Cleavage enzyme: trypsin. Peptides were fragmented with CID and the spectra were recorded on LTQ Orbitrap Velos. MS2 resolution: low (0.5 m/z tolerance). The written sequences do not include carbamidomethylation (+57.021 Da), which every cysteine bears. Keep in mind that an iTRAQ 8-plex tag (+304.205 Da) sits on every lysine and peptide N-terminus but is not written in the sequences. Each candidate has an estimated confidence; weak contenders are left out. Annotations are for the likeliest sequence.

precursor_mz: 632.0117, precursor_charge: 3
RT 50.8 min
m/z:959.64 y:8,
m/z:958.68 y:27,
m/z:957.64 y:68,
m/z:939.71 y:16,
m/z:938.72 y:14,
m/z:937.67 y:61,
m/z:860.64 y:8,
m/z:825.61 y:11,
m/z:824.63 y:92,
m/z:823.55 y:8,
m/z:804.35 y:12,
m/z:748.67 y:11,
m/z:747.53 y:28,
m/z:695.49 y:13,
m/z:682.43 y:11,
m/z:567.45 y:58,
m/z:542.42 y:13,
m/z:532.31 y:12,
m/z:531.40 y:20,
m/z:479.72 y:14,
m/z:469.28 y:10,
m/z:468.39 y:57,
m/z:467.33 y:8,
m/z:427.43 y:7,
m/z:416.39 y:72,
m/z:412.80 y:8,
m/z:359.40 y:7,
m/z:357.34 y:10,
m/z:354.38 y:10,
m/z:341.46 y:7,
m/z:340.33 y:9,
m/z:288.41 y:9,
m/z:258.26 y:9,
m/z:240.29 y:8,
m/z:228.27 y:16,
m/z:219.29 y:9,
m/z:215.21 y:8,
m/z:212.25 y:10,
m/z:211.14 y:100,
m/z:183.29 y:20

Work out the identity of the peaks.
288.41 y2 +LR, 359.40 y3 +A, 416.39 y4 +G, 531.40 y5 +D, 747.53 y7 +ES, 957.64 y9 +PL, 479.72 y9^2+, 468.39 b1 +Y, 567.45 b2 +V, 695.49 b3 +Q, 824.63 b4 +E, 412.80 b4^2+, 937.67 b5 +L, 682.43 b9^2+, 804.35 b12^2+ +DGA, 860.64 y8 or b13^2+, 469.28 b1 M+1, 748.67 y7 M+1, 825.61 b4 M+1, 938.72 b5 M+1, 958.68 y9 M+1

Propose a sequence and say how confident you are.
YVQELPLESDGALR (high)

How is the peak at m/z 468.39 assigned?
m/z 468.39 is b1: the first residue (Y), charge 1+.

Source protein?
von Willebrand factor A domain-containing protein 5A (Vwa5a, Q75WE7, Rattus norvegicus), residues 129 to 142; it is shared, with other genes numbering 1.